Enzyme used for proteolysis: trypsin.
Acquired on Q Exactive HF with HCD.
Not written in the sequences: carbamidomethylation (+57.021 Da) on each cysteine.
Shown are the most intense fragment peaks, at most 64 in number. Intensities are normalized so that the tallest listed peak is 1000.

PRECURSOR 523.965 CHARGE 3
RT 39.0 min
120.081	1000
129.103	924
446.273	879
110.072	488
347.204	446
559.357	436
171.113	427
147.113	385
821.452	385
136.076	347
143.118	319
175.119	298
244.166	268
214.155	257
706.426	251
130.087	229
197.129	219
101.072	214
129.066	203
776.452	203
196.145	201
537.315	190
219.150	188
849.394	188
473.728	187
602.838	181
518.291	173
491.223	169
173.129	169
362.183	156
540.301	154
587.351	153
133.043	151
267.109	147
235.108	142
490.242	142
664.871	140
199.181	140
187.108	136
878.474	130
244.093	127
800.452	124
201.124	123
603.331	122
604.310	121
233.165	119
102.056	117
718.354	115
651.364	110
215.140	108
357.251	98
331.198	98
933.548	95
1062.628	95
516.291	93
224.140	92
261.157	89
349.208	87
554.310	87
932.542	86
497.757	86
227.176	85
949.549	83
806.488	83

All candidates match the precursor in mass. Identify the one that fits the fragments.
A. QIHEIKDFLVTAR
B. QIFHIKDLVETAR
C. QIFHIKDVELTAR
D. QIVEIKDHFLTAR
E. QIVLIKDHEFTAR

Answer: A

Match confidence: firm
Peak assignments: y1 = 175.119; y3 = 347.204; y4 = 446.273; y5 = 559.357; y6 = 706.426; y7 = 821.452; y8 = 949.549; y9 = 1062.628; y11++ = 664.871; b2-H2O = 224.140; b3-NH3 = 362.183; b4-H2O = 490.242; b4-NH3 = 491.223; b5-H2O = 603.331; b5-NH3 = 604.310; b8-NH3++ = 497.757; a1 = 101.072; a2 = 214.155; precursor-NH3+++ = 518.291; int(VT-CO) = 173.129; int(VT) = 201.124; int(HE) = 267.109; E immonium = 102.056; H immonium = 110.072; F immonium = 120.081